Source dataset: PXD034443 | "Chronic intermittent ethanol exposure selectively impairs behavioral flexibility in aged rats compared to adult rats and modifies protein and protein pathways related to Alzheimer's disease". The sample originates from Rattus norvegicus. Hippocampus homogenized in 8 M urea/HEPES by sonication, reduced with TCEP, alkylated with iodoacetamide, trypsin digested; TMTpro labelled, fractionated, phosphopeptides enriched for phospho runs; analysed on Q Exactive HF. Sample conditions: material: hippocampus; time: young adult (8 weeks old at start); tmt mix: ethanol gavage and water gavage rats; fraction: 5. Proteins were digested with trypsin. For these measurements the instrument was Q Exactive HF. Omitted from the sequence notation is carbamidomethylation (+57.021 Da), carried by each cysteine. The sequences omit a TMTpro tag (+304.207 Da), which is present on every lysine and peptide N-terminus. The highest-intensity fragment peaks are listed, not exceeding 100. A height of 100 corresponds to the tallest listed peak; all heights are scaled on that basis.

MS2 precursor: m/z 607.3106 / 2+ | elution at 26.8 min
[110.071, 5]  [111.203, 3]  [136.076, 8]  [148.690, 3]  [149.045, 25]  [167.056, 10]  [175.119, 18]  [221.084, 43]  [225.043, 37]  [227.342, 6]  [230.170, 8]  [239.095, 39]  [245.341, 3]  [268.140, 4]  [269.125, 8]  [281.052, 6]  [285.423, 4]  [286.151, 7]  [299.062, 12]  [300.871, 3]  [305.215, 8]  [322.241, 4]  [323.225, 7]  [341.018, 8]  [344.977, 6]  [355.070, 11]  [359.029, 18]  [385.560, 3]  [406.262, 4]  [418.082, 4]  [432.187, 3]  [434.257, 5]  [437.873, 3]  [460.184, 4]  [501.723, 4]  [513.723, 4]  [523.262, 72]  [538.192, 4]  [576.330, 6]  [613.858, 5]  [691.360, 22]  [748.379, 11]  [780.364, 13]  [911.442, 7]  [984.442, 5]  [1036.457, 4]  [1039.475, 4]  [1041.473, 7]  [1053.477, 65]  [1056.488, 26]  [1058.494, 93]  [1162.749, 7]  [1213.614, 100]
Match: EAADGYQR
Probability: 0.99
Theoretical neutral mass: 1212.6060 Da
Intensity explained: 35%
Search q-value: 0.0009
Protein match: Stress-induced-phosphoprotein 1 (Stip1, O35814)
Residues: 463-470
Taxon: Rattus norvegicus
Residues the ladder does not order: none
Fragment assignments: 175.119 -> y1 | 523.262 -> y4 | 780.364 -> y7 | 434.257 -> b1 | 576.330 -> b3 | 691.360 -> b4 | 748.379 -> b5 | 911.442 -> b6 | 286.151 -> y2-NH3 | 406.262 -> a1 | 1213.614 -> prec | 136.076 -> immonium Y | 305.215 -> cleaved tag